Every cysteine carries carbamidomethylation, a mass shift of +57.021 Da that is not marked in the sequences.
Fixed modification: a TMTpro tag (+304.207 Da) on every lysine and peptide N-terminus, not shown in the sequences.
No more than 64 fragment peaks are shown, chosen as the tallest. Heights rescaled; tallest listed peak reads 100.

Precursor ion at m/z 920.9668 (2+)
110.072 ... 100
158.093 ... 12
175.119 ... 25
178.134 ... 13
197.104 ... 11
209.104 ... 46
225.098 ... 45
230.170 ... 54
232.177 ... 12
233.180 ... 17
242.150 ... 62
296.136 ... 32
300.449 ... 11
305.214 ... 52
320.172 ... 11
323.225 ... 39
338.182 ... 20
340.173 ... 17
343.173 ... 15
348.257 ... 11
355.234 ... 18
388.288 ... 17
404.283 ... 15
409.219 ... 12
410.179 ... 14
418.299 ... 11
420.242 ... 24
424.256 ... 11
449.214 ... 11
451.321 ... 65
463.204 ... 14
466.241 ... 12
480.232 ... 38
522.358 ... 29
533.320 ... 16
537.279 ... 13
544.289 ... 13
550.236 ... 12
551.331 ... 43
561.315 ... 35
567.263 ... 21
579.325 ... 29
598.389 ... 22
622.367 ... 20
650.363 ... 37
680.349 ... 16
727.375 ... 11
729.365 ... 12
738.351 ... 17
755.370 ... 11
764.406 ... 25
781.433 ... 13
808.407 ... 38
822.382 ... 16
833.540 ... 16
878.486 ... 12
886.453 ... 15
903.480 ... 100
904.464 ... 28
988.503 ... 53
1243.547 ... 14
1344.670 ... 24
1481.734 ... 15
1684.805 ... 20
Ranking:
- DMGFTEEEFK	fairly confident, 90%
Mods: only the fixed ones; Elemental formula: C70[13C]14H127N13[15N]4O26S; Precursor mass error: -1.1 ppm; Explained intensity: 12%; Bond coverage: 4 of 9; Protein: Adenosine deaminase (ADA, P00813); Residues: 314-323; Organism: Homo sapiens; Neutral mass: 1839.919 Da; Order not shown by the fragments: M2-F4, T5-E8
Ions assigned: 451.321 y1, 598.389 y2, 420.242 b1, 755.370 b4, 1243.547 b8, 727.375 a4, 305.214 intact tag

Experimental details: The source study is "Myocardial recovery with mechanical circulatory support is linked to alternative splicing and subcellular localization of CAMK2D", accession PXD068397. Origin (species): Homo sapiens. Digestion was done with trypsin. Measurements were performed with Q Exactive HF-X as the instrument. Processing: isotope clusters collapsed and converted to charge 1; other peaks left as measured.